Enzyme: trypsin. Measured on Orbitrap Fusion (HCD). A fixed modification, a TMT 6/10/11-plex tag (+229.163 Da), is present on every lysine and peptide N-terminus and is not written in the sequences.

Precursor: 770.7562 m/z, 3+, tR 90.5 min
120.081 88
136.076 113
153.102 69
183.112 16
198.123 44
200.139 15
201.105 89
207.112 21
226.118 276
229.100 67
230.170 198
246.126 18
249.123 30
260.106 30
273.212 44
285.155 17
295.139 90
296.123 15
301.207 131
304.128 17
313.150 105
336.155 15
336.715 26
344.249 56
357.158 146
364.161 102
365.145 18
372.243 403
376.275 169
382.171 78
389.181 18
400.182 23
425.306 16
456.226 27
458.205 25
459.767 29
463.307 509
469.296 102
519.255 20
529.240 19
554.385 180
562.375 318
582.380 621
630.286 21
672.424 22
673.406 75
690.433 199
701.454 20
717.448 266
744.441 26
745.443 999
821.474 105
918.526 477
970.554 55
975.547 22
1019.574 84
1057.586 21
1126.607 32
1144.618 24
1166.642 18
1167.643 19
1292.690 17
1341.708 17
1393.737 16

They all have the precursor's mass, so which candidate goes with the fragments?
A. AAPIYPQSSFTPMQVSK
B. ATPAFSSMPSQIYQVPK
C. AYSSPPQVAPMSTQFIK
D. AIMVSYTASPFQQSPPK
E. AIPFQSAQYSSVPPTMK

The answer is A. Counting the matched b and y ions gives 17 for A, 2 for B, 2 for C, 2 for D and 2 for E.

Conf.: firm
Explained peaks: F immonium 120.081; Y immonium 136.076; PQ-CO internal 198.123; PM-CO internal 201.105; PQ internal 226.118; PM internal 229.100; whole tag 230.170; FT internal 249.123; MQ internal 260.106; a1 273.212; PQS-H2O internal 295.139; b1 301.207; PQS internal 313.150; SFT internal 336.155; y4-H2O²⁺ 336.715; a2 344.249; PMQ internal 357.158; b2 372.243; y1 376.275; YPQ internal 389.181; PQSS internal 400.182; PMQV internal 456.226; TPMQ internal 458.205; y6²⁺ 459.767; y2 463.307; b3 469.296; a4 554.385; y3 562.375; b4 582.380; y4-H2O 672.424; y4-NH3 673.406; y4 690.433; a5 717.448; b5 745.443; y5 821.474; y6 918.526; b7 970.554; y7 1019.574; b8 1057.586; b9-H2O 1126.607; b9 1144.618; y8 1166.642; y8 iso1 1167.643